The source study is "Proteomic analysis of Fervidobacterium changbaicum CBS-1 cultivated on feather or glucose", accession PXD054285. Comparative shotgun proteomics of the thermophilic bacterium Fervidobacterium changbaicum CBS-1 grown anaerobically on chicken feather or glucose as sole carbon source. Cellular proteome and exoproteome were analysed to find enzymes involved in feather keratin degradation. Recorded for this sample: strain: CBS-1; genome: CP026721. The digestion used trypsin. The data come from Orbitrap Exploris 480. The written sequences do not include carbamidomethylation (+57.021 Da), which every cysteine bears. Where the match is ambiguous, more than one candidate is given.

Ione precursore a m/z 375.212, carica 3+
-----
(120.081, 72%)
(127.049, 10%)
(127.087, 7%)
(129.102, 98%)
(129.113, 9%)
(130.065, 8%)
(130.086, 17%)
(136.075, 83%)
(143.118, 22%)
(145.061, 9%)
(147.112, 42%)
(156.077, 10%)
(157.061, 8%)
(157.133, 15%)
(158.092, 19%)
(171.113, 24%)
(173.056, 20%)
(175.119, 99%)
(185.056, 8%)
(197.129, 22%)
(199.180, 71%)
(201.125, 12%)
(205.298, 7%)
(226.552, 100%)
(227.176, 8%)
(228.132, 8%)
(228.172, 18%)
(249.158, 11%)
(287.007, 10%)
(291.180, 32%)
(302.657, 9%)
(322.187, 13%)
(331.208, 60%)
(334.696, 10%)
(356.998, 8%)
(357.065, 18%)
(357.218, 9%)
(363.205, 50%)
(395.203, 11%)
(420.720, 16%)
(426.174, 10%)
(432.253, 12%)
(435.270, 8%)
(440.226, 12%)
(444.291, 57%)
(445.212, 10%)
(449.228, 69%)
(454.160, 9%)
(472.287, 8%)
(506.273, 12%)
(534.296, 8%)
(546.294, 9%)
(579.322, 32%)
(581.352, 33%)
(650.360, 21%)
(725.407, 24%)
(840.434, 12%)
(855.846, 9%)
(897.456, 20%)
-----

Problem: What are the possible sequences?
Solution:
1. LLGDGSHIGVR, firm

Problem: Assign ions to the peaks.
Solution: 127.05 [internal GS-H2O], 129.11 [R immonium], 143.12 [internal LG-CO], 145.06 [internal GS], 158.09 [y1-NH3+], 171.11 [internal LG], 173.06 [internal GD], 175.12 [y1+], 199.18 [a2+], 227.18 [b2+], 291.18 [y5++], 331.21 [y3+], 334.70 [y6++], 363.21 [y7++], 395.20 [internal GSHI], 420.72 [y8++], 440.23 [y9-H2O++], 444.29 [y4+], 449.23 [y9++], 581.35 [y5+], 725.41 [y7+], 840.43 [y8+], 897.46 [y9+]